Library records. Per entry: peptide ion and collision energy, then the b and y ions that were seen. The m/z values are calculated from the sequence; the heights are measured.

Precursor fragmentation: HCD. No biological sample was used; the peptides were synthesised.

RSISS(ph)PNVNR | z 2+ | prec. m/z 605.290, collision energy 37
175.119 = 44 (y1)
244.140 = 3 (b2)
289.162 = 11 (y2)
357.224 = 10 (b3)
388.230 = 7 (y3)
444.257 = 9 (b4)
599.326 = 100 (y5)
822.351 = 4 (b7)
921.419 = 4 (b8)

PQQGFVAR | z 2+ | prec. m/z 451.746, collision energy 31
175.119 = 14 (y1)
226.119 = 48 (b2)
246.156 = 10 (y2)
345.224 = 11 (y3)
354.177 = 8 (b3)
403.219 = 4 (y7^2)
492.293 = 5 (y4)
549.314 = 51 (y5)
677.373 = 100 (y6)
805.432 = 36 (y7)

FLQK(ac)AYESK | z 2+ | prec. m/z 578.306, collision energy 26
147.113 = 4 (y1)
234.145 = 24 (y2)
261.160 = 34 (b2)
363.187 = 12 (y3)
389.218 = 14 (b3)
448.230 = 49 (y7^2)
504.772 = 27 (y8^2)
526.251 = 22 (y4)
559.324 = 9 (b4)
597.288 = 37 (y5)
630.361 = 8 (b5)
767.393 = 59 (y6)
793.424 = 4 (b6)
895.452 = 100 (y7)
922.467 = 4 (b7)
1008.536 = 11 (y8)

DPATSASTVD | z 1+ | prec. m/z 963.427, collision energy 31
213.087 = 26 (b2)
233.113 = 13 (y2)
284.124 = 68 (b3)
385.172 = 100 (b4)
472.204 = 27 (b5)
543.241 = 98 (b6)
630.273 = 32 (b7)